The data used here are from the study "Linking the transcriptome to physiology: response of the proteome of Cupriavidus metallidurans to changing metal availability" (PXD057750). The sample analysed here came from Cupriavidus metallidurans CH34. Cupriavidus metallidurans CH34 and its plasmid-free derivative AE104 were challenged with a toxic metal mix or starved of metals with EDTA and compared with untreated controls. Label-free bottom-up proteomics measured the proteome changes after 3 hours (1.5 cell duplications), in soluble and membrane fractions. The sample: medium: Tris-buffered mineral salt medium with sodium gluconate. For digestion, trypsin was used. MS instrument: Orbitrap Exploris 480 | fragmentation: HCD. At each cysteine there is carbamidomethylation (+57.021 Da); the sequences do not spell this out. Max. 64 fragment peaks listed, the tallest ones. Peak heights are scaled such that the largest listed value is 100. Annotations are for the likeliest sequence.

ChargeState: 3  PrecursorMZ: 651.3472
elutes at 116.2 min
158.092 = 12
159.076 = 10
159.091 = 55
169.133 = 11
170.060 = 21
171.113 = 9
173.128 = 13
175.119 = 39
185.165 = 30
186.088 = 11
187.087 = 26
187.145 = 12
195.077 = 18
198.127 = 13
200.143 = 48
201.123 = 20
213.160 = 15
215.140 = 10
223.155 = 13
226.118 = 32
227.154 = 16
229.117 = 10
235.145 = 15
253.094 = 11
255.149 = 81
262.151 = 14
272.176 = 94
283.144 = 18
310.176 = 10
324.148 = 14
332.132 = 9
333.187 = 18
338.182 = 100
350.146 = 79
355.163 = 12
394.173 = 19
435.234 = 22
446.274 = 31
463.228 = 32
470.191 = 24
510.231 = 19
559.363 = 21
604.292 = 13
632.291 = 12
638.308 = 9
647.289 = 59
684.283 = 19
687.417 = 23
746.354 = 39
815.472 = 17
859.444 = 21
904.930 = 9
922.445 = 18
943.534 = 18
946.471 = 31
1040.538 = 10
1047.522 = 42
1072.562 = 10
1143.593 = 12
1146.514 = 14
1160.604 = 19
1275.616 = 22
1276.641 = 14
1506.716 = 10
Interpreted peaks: y_1 = 175.12, y_2 = 262.15, y_3 = 333.19, y_4 = 446.27, y_5 = 559.36, y_6 = 687.42, y_7 = 815.47, y_9 = 943.53, y_10 = 1072.56, y_11 = 1143.59, b_2 = 213.16, y_1-17 = 158.09, a_2 = 185.17
Proposed peptides:
  VLGASAYFAEGAQQIIASR | 99%
Modifications: none
Calculated monoisotopic mass: 1951.0163 Da
Mass error: +1.8 ppm
Explained intensity: 17%
Cleavages seen: 11 of 18
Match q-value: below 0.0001
Organism: Cupriavidus metallidurans
Precursor neutral mass: 1951.020 Da
Stretches of unproven order: V1-L2, G3-F8, G11-A12